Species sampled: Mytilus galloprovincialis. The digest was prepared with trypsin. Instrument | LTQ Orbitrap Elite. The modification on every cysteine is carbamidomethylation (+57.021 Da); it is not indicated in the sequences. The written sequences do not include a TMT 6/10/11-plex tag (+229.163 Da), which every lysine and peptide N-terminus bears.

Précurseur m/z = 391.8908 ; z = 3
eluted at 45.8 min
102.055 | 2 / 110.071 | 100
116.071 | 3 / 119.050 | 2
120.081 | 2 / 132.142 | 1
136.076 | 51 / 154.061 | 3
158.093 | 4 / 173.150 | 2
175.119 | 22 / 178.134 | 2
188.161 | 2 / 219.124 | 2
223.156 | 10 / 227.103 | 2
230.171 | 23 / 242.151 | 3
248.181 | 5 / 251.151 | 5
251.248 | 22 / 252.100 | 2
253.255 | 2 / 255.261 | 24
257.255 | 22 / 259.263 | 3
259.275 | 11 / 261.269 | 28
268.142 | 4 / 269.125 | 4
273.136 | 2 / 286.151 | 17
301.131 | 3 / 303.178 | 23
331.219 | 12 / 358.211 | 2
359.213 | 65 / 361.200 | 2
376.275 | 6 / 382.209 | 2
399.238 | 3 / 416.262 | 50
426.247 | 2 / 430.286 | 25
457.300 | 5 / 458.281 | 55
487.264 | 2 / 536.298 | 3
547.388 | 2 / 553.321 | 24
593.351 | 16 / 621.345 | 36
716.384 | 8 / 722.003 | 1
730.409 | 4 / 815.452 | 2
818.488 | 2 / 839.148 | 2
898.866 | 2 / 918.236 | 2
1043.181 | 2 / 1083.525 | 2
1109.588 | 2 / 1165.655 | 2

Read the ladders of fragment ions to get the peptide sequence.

The precursor sits at m/z 391.8908 with charge 3+, so the neutral mass is 1172.651 Da.

The y-ion series, read from the C-terminus, with a start of 19.018 (water plus a proton):
y1 175.119: +156.101 = R
y2 303.178: +128.059 = Q
y3 416.262: +113.084 = L/I
y4 553.321: +137.059 = H
y5 716.384: +163.063 = Y
y6 815.452: +99.068 = V
MH+ exceeds the last y ion by 358.21, corresponding to E with the terminal +229.16

The b series goes from the N-terminus, and its starting value is a proton (1.007):
b1 359.213: +358.206 = E with the terminal +229.16
b2 458.281: +99.068 = V
b3 621.345: +163.064 = Y

The peptide in the match is EVYHIQR, at 1172.650 Da by calculation. Caveat: nothing in these steps tells L from I.

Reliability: very strong
Annotated peaks:
102.055,imm E
110.071,imm H
136.076,imm Y
158.093,y1-NH3
175.119,y1
223.156,internal HI-CO
230.171,whole tag
242.151,internal IQ
251.151,internal HI
273.136,internal YH-CO
286.151,y2-NH3
301.131,internal YH
303.178,y2
331.219,a1
359.213,b1
399.238,y3-NH3
416.262,y3
430.286,a2
458.281,b2
536.298,y4-NH3
553.321,y4
593.351,a3
621.345,b3
716.384,y5
815.452,y6